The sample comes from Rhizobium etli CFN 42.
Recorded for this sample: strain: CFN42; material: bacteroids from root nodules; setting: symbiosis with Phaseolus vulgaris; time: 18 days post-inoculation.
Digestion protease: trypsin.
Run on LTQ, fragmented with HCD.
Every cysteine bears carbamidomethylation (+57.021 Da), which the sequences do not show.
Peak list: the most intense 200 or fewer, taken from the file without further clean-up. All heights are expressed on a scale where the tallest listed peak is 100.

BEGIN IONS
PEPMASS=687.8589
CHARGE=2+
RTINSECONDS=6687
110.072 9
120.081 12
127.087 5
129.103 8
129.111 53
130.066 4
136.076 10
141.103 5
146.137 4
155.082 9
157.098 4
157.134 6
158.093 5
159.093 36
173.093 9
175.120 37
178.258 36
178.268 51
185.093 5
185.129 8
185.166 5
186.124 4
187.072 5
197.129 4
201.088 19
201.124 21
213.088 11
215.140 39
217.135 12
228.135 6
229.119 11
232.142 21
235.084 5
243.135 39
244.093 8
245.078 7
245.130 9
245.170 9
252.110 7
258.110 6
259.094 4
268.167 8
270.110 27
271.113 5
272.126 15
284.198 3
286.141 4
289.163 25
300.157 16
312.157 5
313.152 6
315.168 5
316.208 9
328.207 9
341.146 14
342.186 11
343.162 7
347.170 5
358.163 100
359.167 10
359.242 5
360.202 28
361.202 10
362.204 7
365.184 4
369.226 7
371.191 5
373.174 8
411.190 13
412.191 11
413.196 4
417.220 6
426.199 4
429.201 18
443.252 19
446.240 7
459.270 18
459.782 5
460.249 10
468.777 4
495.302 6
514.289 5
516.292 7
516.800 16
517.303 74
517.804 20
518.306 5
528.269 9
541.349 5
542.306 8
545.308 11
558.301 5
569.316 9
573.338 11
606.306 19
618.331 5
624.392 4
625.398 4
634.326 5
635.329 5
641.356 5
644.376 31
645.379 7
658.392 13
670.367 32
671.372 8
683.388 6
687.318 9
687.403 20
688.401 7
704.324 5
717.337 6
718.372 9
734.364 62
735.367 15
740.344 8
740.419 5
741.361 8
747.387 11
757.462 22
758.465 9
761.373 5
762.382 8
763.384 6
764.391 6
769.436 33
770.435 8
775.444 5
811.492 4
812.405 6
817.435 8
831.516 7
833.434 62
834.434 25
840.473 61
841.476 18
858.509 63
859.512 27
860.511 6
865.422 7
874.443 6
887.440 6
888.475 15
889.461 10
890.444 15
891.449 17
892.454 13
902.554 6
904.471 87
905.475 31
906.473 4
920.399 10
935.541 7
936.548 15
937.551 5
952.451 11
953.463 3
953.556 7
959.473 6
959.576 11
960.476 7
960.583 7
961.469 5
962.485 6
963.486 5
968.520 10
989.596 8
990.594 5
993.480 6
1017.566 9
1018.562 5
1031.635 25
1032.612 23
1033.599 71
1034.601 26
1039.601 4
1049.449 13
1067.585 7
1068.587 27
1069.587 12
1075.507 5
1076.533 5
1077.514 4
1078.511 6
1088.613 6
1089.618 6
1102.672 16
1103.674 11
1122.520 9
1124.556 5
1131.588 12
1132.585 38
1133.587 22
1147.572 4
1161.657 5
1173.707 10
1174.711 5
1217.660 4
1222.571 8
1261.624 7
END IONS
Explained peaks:
mz,ion
175.120,y1 +R
232.142,y2 +G
289.163,y3 +G
360.202,y4 +A
459.270,y5 +V
606.306,y6 +M(+15.99)
734.364,y7 +Q
833.434,y8 +V
417.220,y8²⁺
904.471,y9 +A
1017.566,y10 +I
1132.585,y11 +D
1261.624,y12 +E
243.135,b2 +LE
358.163,b3 +D
641.356,b6 +IAV
158.093,y1-NH3
542.306,y6-CH4SO
670.367,y7-CH4SO
717.337,y7-NH3
769.436,y8-CH4SO
840.473,y9-CH4SO
887.440,y9-NH3
953.556,y10-CH4SO
1068.587,y11-CH4SO
215.140,a2
228.135,int VAG
284.198,int IAV
300.157,int DIA
429.201,int EDIA
359.167,b3+i
361.202,y4+i
671.372,y7-CH4SO+i
735.367,y7+i
770.435,y8-CH4SO+i
834.434,y8+i
841.476,y9-CH4SO+i
905.475,y9+i
906.473,y9+2i
1018.562,y10+i
1069.587,y11-CH4SO+i
1133.587,y11+i
Putative peptide: LEDIAVQM(+15.99)VAGGR - 99%
Mods: oxidation on M8
Elemental formula: C57H99N17O20S
Bonds covered: 12 of 12
Protein: Fructose-bisphosphate aldolase (fbaB, Q2K4I0)
Protein positions: 5-17
Taxon: Rhizobium etli
Observed mass: 1373.703 Da